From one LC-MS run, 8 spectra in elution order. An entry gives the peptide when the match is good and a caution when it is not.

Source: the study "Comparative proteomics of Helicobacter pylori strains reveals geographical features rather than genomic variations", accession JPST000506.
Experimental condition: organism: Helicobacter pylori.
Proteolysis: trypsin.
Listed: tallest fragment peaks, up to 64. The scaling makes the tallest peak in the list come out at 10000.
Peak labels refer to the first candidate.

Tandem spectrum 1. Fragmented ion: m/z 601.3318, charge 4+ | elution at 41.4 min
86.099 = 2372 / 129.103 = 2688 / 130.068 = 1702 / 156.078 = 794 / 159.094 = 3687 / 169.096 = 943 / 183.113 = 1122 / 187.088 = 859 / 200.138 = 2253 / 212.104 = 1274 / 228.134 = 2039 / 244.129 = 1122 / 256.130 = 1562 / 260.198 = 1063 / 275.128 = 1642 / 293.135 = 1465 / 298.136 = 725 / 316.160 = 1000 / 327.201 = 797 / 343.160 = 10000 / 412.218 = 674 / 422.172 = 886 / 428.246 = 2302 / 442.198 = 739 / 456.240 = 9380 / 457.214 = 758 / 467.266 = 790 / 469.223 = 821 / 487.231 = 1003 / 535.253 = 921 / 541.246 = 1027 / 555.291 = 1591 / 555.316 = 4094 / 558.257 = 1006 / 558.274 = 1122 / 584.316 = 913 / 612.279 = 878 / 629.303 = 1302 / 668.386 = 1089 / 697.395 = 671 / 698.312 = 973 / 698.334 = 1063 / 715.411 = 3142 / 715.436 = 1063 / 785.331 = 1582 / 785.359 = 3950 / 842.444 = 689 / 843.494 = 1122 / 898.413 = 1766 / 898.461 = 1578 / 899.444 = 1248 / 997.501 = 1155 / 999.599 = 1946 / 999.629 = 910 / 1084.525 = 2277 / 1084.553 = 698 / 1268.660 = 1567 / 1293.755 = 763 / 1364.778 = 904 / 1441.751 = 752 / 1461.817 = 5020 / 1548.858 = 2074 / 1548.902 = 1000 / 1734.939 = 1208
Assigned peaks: [(260.198, "y2"), (715.411, "y6"), (999.599, "y9"), (1293.755, "y11"), (1364.778, "y12"), (1461.817, "y13"), (1548.858, "y14"), (1734.939, "y15"), (228.134, "b2"), (343.160, "b3"), (456.240, "b4"), (555.316, "b5"), (668.386, "b6"), (129.103, "a1"), (200.138, "a2"), (169.096, "PA internal"), (212.104, "PN internal"), (256.130, "SPA internal"), (86.099, "imm. L/I"), (159.094, "imm. W")]
Proposed sequence: [Carbamidomethyl]-VADLVLWSPAFFGVKPNMIIK
Confidence: 75%
Not ruled out: another sequence or form (25%)
Observed mass: 2401.298 Da

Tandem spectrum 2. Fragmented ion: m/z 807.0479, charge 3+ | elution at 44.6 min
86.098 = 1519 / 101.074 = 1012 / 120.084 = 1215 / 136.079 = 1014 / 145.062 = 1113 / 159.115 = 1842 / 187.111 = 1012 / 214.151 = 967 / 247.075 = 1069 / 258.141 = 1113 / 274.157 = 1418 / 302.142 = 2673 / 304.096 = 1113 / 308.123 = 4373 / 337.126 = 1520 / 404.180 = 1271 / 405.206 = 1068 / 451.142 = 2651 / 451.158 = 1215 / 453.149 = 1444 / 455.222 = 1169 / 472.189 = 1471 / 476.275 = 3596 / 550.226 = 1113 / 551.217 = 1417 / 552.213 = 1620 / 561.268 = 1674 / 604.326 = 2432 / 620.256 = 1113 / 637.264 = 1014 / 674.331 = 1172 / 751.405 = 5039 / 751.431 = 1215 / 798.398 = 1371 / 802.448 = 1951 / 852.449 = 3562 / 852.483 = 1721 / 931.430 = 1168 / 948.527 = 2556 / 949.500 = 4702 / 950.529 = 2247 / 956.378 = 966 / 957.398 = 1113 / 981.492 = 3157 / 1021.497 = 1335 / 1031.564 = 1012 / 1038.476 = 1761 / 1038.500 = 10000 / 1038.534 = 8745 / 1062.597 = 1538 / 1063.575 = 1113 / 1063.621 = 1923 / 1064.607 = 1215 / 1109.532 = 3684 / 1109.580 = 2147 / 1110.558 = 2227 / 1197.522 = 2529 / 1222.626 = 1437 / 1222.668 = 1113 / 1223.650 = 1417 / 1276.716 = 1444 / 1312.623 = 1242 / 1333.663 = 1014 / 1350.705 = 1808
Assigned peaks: [(476.275, "y4"), (751.405, "y6"), (852.449, "y7"), (981.492, "y8"), (1038.534, "y9"), (1109.580, "y10"), (1222.626, "y11"), (1350.705, "y12"), (187.111, "b2"), (637.264, "b6"), (956.378, "b9"), (1197.522, "b11"), (1021.497, "y9-NH3"), (1333.663, "y12-NH3"), (472.189, "b5-H2O"), (159.115, "a2"), (304.096, "DMG internal"), (86.098, "imm. L/I")]
Proposed sequence: SVDMGFFS[Formyl]GIQLAGETFQSTLR
Confidence: 85%
Not ruled out: another sequence or form (15%)
Explained intensity: 34%
Bonds covered: 11 of 21
Observed mass: 2418.122 Da

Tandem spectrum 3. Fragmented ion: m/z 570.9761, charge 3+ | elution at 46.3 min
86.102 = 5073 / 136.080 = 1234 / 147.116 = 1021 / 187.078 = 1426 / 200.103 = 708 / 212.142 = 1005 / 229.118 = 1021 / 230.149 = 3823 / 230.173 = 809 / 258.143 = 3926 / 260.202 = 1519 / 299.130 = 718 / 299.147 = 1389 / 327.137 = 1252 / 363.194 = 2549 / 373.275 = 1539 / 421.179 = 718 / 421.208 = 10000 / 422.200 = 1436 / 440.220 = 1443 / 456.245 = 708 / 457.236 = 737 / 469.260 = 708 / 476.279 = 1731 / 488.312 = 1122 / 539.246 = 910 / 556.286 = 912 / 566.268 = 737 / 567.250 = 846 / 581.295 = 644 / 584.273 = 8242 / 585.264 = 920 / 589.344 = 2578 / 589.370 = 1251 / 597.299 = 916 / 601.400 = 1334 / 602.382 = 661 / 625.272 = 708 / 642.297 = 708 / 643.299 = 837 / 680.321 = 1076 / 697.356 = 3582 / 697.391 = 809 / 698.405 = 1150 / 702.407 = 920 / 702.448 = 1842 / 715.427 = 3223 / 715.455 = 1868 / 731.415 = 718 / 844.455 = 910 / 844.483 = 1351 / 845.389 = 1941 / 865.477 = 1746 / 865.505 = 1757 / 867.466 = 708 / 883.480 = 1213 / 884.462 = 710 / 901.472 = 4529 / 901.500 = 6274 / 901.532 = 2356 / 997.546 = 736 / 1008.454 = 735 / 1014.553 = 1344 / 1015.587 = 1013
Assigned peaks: [(373.275, "y3"), (488.312, "y4"), (601.400, "y5"), (715.427, "y6"), (844.483, "y7"), (901.500, "y8"), (258.143, "b2"), (421.208, "b3"), (584.273, "b4"), (697.356, "b5"), (867.466, "b7"), (698.405, "y6-NH3"), (883.480, "y8-H2O"), (884.462, "y8-NH3"), (997.546, "y9-NH3"), (566.268, "b4-H2O"), (230.149, "a2"), (229.118, "LD internal"), (327.137, "YY internal"), (440.220, "IYY internal"), (456.245, "NLDL internal")]
Proposed sequence: [Carbamidomethyl]-SIYYLLGENLDLLK
Confidence: 75%
Not ruled out: another sequence or form (25%)
Observed mass: 1709.906 Da

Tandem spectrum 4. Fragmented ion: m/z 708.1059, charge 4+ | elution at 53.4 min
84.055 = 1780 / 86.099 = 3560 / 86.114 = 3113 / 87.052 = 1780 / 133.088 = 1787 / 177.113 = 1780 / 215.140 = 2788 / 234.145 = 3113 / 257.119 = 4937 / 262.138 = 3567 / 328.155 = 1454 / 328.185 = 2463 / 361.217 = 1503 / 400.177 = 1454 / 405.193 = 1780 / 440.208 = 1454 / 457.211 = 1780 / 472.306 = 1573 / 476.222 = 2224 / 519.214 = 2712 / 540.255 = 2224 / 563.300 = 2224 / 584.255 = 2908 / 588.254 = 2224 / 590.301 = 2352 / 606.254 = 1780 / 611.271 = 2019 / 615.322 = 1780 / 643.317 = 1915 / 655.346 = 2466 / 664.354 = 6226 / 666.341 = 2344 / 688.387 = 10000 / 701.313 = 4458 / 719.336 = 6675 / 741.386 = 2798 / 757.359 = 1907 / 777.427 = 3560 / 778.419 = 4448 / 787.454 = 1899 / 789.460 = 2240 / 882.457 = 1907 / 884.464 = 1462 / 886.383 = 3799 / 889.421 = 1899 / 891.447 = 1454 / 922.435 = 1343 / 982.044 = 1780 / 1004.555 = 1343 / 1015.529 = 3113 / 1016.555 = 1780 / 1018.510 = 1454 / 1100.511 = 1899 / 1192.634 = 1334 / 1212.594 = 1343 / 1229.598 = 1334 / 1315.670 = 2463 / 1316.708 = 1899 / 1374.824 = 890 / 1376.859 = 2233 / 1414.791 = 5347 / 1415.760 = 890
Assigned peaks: [(262.138, "y2"), (688.387, "y6"), (787.454, "y7"), (1015.529, "y9"), (1315.670, "y12"), (519.214, "b4"), (606.254, "b5"), (719.336, "b6"), (884.464, "y8-NH3"), (701.313, "b6-H2O"), (328.185, "VLD internal"), (86.099, "imm. L/I")]
Proposed sequence: [Carbamidomethyl]-AQFDSLIGNANNLVSNVNNVVLDVDK
Confidence: 40%
Not ruled out: another sequence or form (60%)
Observed mass: 2828.394 Da

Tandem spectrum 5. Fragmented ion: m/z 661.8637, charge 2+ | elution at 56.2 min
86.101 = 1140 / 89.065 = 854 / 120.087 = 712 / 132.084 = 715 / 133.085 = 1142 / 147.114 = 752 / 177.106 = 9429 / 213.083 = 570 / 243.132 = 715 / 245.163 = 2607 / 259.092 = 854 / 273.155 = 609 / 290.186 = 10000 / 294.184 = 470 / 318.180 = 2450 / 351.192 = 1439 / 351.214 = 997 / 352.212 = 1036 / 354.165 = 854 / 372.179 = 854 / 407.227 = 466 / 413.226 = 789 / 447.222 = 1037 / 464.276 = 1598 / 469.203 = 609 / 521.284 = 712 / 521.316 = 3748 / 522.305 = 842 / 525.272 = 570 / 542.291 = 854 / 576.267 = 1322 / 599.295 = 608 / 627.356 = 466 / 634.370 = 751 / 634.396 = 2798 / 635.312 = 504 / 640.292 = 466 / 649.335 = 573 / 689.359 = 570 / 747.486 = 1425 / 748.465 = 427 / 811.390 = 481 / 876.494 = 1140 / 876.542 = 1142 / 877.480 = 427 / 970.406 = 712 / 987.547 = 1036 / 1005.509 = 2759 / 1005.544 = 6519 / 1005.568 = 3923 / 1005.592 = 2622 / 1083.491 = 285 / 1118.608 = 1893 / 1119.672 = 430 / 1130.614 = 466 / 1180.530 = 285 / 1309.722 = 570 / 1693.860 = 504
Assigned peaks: [(147.114, "y1"), (294.184, "y2"), (521.316, "y5"), (634.396, "y6"), (747.486, "y7"), (876.542, "y8"), (1005.568, "y9"), (318.180, "b2"), (447.222, "b3"), (576.267, "b4"), (689.359, "b5"), (987.547, "y9-H2O"), (177.106, "a1"), (290.186, "a2"), (372.179, "IEE internal")]
Proposed sequence: [Carbamidomethyl]-FIEELLGIGFK
Confidence: 70%
Not ruled out: another sequence or form (30%)
Observed mass: 1321.713 Da

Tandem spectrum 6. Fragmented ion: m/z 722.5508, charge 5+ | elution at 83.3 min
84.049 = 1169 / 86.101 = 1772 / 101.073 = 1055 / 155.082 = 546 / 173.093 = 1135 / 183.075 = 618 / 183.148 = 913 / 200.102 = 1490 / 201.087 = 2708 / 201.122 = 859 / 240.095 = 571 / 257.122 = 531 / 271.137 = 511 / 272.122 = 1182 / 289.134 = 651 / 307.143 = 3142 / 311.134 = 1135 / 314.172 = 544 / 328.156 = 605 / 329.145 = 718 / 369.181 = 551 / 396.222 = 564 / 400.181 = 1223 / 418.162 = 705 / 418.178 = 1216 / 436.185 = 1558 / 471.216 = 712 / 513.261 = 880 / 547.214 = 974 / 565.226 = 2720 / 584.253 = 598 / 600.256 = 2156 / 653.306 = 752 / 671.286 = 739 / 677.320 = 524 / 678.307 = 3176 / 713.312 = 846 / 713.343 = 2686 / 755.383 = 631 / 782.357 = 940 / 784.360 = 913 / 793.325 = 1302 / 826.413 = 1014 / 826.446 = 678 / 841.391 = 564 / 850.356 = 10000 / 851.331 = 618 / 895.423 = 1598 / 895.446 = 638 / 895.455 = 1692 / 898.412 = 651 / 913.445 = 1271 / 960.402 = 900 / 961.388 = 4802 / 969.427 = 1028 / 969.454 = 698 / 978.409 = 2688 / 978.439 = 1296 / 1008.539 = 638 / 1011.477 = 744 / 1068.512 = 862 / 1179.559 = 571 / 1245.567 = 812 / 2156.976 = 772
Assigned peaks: [(307.143, "y2"), (436.185, "y3"), (565.226, "y4"), (678.307, "y5"), (793.325, "y6"), (850.356, "y7"), (978.409, "y8"), (1245.567, "y11"), (2156.976, "y19"), (201.087, "b2"), (272.122, "b3"), (400.181, "b4"), (471.216, "b5"), (600.256, "b6"), (713.343, "b7"), (826.413, "b8"), (913.445, "b9"), (418.178, "y3-H2O"), (547.214, "y4-H2O"), (960.402, "y8-H2O"), (961.388, "y8-NH3"), (183.075, "b2-H2O"), (895.455, "b9-H2O"), (1008.539, "b10-H2O"), (173.093, "a2"), (155.082, "GP internal"), (200.102, "AQ internal"), (201.122, "LS internal"), (257.122, "QQ internal"), (271.137, "AQA internal"), (311.134, "EAQ-H2O internal"), (314.172, "AEI internal"), (329.145, "EAQ internal"), (396.222, "IQGP internal")]
Proposed sequence: AEAQAEILSLAQQVANNFHSIQGPIQGDLEEC[Carbamidomethyl]K
Confidence: 75%
Not ruled out: another sequence or form (25%)
Observed mass: 3607.718 Da

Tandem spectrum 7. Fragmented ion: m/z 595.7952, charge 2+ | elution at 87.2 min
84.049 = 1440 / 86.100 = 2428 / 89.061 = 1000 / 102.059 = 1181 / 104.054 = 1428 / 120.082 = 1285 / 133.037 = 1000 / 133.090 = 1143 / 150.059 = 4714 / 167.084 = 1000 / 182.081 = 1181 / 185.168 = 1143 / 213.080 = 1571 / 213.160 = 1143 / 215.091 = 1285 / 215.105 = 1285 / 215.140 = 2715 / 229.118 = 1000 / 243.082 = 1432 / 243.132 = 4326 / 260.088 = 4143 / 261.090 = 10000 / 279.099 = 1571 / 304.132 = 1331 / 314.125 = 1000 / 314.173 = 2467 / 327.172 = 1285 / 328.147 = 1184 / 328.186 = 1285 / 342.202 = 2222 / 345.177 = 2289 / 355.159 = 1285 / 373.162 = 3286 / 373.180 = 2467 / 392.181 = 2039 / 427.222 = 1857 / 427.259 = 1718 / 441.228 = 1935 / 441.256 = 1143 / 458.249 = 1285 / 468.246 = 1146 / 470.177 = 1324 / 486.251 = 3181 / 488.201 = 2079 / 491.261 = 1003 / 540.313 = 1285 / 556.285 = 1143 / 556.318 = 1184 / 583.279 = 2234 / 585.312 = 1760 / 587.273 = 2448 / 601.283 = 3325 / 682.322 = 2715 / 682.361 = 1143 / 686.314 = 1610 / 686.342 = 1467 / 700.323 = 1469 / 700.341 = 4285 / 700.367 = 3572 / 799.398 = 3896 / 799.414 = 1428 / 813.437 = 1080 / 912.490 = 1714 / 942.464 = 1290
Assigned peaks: [(150.059, "y1"), (279.099, "y2"), (392.181, "y3"), (491.261, "y4"), (260.088, "b3"), (373.162, "b4"), (486.251, "b5"), (601.283, "b6"), (700.341, "b7"), (799.414, "b8"), (912.490, "b9"), (261.090, "y2-H2O"), (355.159, "b4-H2O"), (468.246, "b5-H2O"), (583.279, "b6-H2O"), (345.177, "a4"), (328.186, "IDV internal"), (342.202, "DLI internal"), (104.054, "imm. M")]
Proposed sequence: SGDLIDVVLEM
Confidence: 99%
Explained intensity: 41%
Bonds covered: 8 of 10
Observed mass: 1189.576 Da

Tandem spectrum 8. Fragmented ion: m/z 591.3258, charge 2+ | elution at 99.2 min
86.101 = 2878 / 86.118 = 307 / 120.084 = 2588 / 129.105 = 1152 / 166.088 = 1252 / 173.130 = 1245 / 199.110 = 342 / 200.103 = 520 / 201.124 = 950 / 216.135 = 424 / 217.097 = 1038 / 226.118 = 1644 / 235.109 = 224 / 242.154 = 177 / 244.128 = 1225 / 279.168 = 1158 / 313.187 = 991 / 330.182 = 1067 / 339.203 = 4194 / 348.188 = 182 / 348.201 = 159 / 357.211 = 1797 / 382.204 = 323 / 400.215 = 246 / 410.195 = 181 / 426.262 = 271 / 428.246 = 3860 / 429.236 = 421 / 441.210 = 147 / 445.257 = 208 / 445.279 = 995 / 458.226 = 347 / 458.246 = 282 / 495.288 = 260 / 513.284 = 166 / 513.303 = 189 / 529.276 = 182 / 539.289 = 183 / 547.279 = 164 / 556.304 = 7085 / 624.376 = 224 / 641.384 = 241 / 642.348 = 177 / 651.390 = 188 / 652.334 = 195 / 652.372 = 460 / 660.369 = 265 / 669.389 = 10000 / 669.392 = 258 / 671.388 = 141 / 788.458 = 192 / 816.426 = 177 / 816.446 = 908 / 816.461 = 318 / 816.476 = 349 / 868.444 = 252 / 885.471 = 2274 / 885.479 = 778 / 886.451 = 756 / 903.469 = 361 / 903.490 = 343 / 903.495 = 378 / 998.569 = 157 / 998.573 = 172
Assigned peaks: [(166.088, "y1"), (279.168, "y2"), (244.128, "b2"), (357.211, "b3"), (428.246, "b4"), (556.304, "b5"), (669.392, "b6"), (816.461, "b7"), (903.495, "b8"), (348.188, "y3-H2O"), (226.118, "b2-H2O"), (339.203, "b3-H2O"), (539.289, "b5-NH3"), (651.390, "b6-H2O"), (652.372, "b6-NH3"), (885.479, "b8-H2O"), (886.451, "b8-NH3"), (998.569, "b9-H2O"), (216.135, "a2"), (788.458, "a7"), (173.130, "SL-CO internal"), (200.103, "AQ internal"), (201.124, "SL internal"), (217.097, "FS-H2O internal"), (235.109, "FS internal"), (313.187, "LAQ internal"), (400.215, "SLAQ internal")]
Proposed sequence: [Carbamidomethyl]-VSLAQLFSIF
Confidence: 75%
Not ruled out: another sequence or form (25%)
Observed mass: 1180.637 Da